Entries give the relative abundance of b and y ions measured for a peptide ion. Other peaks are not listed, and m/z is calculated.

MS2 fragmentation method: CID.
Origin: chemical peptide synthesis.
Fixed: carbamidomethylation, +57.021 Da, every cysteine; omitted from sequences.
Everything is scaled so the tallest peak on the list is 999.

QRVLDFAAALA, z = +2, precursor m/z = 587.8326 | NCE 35
mass=486.7667;height=999[b9++] mass=543.3087;height=769[b10++] mass=972.5261;height=460[b9] mass=451.2481;height=130[b8++] mass=901.4890;height=80[b8] mass=203.1390;height=60[y2] mass=830.4519;height=50[b7] mass=497.3195;height=30[b4]
mass=563.3188;height=30[y6] mass=612.3464;height=30[b5] mass=274.1761;height=20[y3] mass=345.2133;height=20[y4] mass=416.2504;height=20[y5] mass=759.4148;height=20[b6]

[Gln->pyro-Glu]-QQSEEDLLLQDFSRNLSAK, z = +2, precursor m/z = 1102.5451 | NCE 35
mass=752.9277;height=999[y13++] mass=922.5105;height=819[y8] mass=1278.6801;height=659[y11] mass=700.2421;height=559[b6] mass=813.3261;height=529[b7] mass=1037.5375;height=509[y9] mass=1165.5961;height=490[y10] mass=926.4102;height=340[b8]
mass=1391.7642;height=300[y12] mass=810.4412;height=220[y14++] mass=874.9625;height=210[y15++] mass=1899.9083;height=170[b16] mass=950.4578;height=150[b16++] mass=456.1725;height=130[b4] mass=585.2151;height=130[b5] mass=775.4421;height=130[y7]
mass=1039.4943;height=120[b9] mass=982.9998;height=110[y17++] mass=1986.9403;height=100[b17] mass=688.4100;height=80[y6] mass=1504.8481;height=80[y13] mass=1672.7812;height=80[b14] mass=1786.8242;height=80[b15] mass=532.3090;height=60[y5]
mass=696.3857;height=60[y12++] mass=939.4838;height=60[y16++] mass=639.8437;height=50[y11++] mass=1619.8751;height=50[y14] mass=583.3016;height=30[y10++] mass=1167.5529;height=30[b10] mass=327.1299;height=20[b3] mass=418.2660;height=20[y4]
mass=1029.4923;height=20[b18++] mass=1282.5797;height=20[b11] mass=1748.9177;height=20[y15] mass=993.9738;height=10[b17++]

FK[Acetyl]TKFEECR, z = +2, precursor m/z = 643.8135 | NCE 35
mass=969.4459;height=999[y7] mass=740.3032;height=519[y5] mass=335.1496;height=370[y2] mass=318.1812;height=320[b2] mass=868.3982;height=320[y6] mass=952.4775;height=310[b7] mass=593.2348;height=230[y4] mass=419.2289;height=220[b3]
mass=570.2793;height=200[y8++] mass=464.1922;height=160[y3] mass=823.4349;height=100[b6] mass=485.2266;height=90[y7++] mass=694.3923;height=90[b5] mass=476.7424;height=80[b7++] mass=547.3239;height=40[b4] mass=1112.5081;height=40[b8]
mass=556.7577;height=10[b8++]

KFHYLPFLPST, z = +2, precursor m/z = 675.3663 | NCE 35
mass=1046.5822;height=999[b8] mass=304.1503;height=380[y3] mass=689.3770;height=370[b5] mass=661.3555;height=330[y6] mass=615.8372;height=210[b10++] mass=572.3211;height=160[b9++] mass=774.4396;height=80[y7] mass=933.4981;height=80[b7]
mass=523.7947;height=70[b8++] mass=576.2929;height=70[b4] mass=417.2344;height=50[y4] mass=413.2296;height=30[b3] mass=611.3188;height=30[y10++] mass=937.5029;height=30[y8] mass=786.4297;height=20[b6] mass=1074.5619;height=20[y9]
mass=276.1707;height=10[b2]

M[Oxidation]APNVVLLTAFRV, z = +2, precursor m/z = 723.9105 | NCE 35
mass=614.8743;height=999[y11++] mass=665.3710;height=869[b12++] mass=593.3406;height=609[y5] mass=706.4246;height=569[y6] mass=1228.7412;height=569[y11] mass=819.5087;height=529[y7] mass=918.5771;height=480[y8] mass=854.4804;height=390[b8]
mass=628.3123;height=330[b6] mass=492.2929;height=310[y4] mass=529.2439;height=310[b5] mass=955.5281;height=190[b9] mass=421.2558;height=180[y3] mass=741.3964;height=160[b7] mass=1026.5652;height=130[b10] mass=1173.6337;height=90[b11]
mass=274.1874;height=50[y2] mass=1017.6455;height=50[y9] mass=219.0798;height=40[b2] mass=410.2580;height=40[y7++] mass=650.3928;height=30[y12++] mass=1131.6885;height=20[y10] mass=430.1755;height=10[b4] mass=1299.7783;height=10[y12]

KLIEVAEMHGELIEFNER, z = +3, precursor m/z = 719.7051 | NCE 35
mass=958.4645;height=999[y16++] mass=1015.0066;height=939[y17++] mass=687.8271;height=539[y11++] mass=901.9225;height=430[y15++] mass=694.3155;height=390[y5] mass=619.3159;height=340[b11++] mass=1106.5476;height=330[y9] mass=807.3995;height=310[y6]
mass=675.8579;height=300[b12++] mass=837.4012;height=250[y14++] mass=565.2729;height=240[y4] mass=787.8670;height=160[y13++] mass=622.3069;height=150[y10++] mass=920.4836;height=150[y7] mass=914.5016;height=140[b8] mass=783.4611;height=130[b7]
mass=526.2839;height=110[b9++] mass=554.7946;height=100[b10++] mass=732.4000;height=100[b13++] mass=1049.5262;height=100[y8] mass=583.3813;height=90[b5] mass=796.9213;height=90[b14++] mass=991.9982;height=80[b17++] mass=654.4185;height=70[b6]
mass=752.3484;height=60[y12++] mass=870.4554;height=60[b15++] mass=418.2045;height=50[y3] mass=1108.5819;height=50[b10] mass=1243.6066;height=50[y10] mass=553.7775;height=40[y9++] mass=1051.5604;height=40[b9] mass=355.2704;height=30[b3]
mass=484.3130;height=30[b4] mass=525.2667;height=30[y8++] mass=242.1863;height=20[b2] mass=327.7129;height=20[b6++] mass=347.6614;height=20[y5++] mass=392.2342;height=20[b7++] mass=460.7455;height=20[y7++] mass=927.4769;height=20[b16++]
mass=1374.6471;height=20[y11] mass=283.1401;height=10[y4++] mass=404.2034;height=10[y6++] mass=457.7544;height=10[b8++] mass=1350.7086;height=10[b12]

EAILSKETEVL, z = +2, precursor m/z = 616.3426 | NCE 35
mass=550.7953;height=999[b10++] mass=1001.5150;height=430[b9] mass=805.4302;height=380[y7] mass=551.8214;height=340[y10++] mass=501.2611;height=250[b9++] mass=918.5142;height=250[y8] mass=314.1711;height=150[b3] mass=231.1703;height=140[y2]
mass=718.3981;height=120[y6] mass=1100.5834;height=120[b10] mass=427.2551;height=110[b4] mass=514.2871;height=90[b5] mass=872.4724;height=90[b8] mass=516.3028;height=80[y9++] mass=201.0870;height=70[b2] mass=360.2129;height=50[y3]
mass=1031.5983;height=50[y9] mass=461.2606;height=30[y4] mass=771.4247;height=30[b7] mass=590.3032;height=20[y5] mass=642.3821;height=20[b6] mass=436.7398;height=10[b8++]